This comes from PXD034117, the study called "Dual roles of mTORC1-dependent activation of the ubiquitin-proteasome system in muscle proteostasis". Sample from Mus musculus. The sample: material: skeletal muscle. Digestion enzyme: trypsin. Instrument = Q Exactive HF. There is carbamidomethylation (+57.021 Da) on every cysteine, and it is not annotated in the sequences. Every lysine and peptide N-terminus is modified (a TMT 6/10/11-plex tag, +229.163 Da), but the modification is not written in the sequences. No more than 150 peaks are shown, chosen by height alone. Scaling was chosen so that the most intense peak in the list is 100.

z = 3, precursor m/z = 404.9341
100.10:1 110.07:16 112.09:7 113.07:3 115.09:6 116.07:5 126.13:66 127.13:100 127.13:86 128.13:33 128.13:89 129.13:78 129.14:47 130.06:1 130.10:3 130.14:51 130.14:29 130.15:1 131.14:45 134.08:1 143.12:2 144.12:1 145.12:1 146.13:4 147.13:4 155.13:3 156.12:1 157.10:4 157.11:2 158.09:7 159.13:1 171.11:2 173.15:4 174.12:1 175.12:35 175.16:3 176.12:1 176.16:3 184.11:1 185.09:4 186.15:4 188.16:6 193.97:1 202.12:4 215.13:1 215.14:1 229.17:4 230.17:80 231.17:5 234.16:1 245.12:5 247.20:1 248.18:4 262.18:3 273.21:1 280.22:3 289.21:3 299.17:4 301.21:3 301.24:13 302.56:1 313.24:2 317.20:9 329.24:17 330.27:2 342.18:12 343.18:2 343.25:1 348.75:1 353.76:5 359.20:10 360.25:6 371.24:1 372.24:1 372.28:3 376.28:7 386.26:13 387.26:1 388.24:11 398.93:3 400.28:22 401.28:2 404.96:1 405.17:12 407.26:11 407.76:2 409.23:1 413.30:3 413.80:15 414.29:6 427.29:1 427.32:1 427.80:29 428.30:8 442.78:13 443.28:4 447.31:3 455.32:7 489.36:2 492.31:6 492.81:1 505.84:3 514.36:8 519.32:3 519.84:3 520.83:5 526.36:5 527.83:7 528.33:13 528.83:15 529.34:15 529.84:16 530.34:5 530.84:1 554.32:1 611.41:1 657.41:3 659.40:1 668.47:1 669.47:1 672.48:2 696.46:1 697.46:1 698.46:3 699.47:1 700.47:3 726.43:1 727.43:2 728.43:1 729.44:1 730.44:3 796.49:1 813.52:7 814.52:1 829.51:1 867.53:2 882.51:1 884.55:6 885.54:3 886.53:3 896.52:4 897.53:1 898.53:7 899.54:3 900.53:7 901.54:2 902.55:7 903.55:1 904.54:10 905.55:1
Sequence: VAPKPSR
Assignment confidence: medium
Peak annotations:
m/z 175.12: y1
m/z 359.20: y3
m/z 813.52: y5
m/z 407.26: y5++
m/z 884.55: y6
m/z 442.78: y6++
m/z 329.24: b1
m/z 400.28: b2
m/z 427.80: b4++
m/z 519.84: b6++
m/z 157.11: y1-H2O
m/z 158.09: y1-NH3
m/z 245.12: y2-NH3
m/z 342.18: y3-NH3
m/z 796.49: y5-NH3
m/z 867.53: y6-NH3
m/z 301.24: a1
m/z 372.28: a2
m/z 398.93: precursor-H2O+++
m/z 526.36: internal-APK
m/z 112.09: immonium R-NH3
m/z 230.17: whole tag
m/z 126.13: tag reporter
m/z 127.13: tag reporter
m/z 127.13: tag reporter
m/z 128.13: tag reporter
m/z 128.13: tag reporter
m/z 129.13: tag reporter
m/z 129.14: tag reporter
m/z 130.14: tag reporter
m/z 130.14: tag reporter
m/z 130.15: tag reporter
m/z 131.14: tag reporter
m/z 176.12: y1 M+1
m/z 231.17: whole tag M+1
m/z 343.18: y3-NH3 M+1
m/z 401.28: b2 M+1
m/z 407.76: y5++ M+1
m/z 428.30: b4++ M+1
m/z 443.28: y6++ M+1
m/z 814.52: y5 M+1